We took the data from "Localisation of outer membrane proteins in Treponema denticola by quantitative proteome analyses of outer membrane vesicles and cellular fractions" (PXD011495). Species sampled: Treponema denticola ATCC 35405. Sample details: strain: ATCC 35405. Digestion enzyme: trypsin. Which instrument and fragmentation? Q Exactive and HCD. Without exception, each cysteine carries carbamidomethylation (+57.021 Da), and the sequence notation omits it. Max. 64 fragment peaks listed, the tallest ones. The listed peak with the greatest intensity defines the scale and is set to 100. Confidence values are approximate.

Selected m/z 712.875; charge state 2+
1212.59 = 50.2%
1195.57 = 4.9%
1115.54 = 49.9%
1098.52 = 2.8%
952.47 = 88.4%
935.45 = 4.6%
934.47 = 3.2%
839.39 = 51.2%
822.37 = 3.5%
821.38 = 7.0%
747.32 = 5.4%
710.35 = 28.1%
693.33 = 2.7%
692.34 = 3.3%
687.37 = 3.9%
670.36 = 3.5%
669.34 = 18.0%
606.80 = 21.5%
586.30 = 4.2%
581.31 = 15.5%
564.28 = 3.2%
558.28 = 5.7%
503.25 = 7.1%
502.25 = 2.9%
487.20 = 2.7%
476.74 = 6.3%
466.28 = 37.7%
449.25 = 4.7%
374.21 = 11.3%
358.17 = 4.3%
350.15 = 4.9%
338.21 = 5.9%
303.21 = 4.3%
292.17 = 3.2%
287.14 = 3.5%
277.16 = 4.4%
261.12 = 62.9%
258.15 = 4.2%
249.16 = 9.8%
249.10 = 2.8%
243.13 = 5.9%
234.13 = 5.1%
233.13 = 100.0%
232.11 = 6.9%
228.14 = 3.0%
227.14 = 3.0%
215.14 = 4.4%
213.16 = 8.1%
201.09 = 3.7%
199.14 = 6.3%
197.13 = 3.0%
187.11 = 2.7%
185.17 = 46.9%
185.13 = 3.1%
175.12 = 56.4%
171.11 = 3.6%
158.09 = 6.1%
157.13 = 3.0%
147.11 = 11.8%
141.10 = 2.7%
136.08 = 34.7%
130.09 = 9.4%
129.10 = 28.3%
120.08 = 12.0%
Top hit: LVPYLEEDYKR - high
Chemical formula: C66H101N15O20
Intensity explained: 82%
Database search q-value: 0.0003
From protein: Ornithine cyclodeaminase (arcB, Q73J22)
Precursor neutral mass: 1423.735 Da
Ions assigned:
y1 175.12
y2 303.21
y3 466.28
y4 581.31
y5 710.35
y6 839.39
y7 952.47
y7^2 476.74
y8 1115.54
y8^2 558.28
y9 1212.59
y9^2 606.80
b2 213.16
y1-NH3 158.09
y3-NH3 449.25
y4-NH3 564.28
y6-H2O 821.38
y6-NH3 822.37
y7-H2O 934.47
y7-NH3 935.45
y8-NH3 1098.52
y9-NH3 1195.57
a2 185.17
int. VP 197.13
int. LE-CO 215.14
int. PY-CO 233.13
int. LE 243.13
int. YL-CO 249.16
int. PY 261.12
int. YL 277.16
int. YK 292.17
int. PYL 374.21
int. LEED 487.20
int. PYLE 503.25
int. PYLEED 747.32
Imm-Y 136.08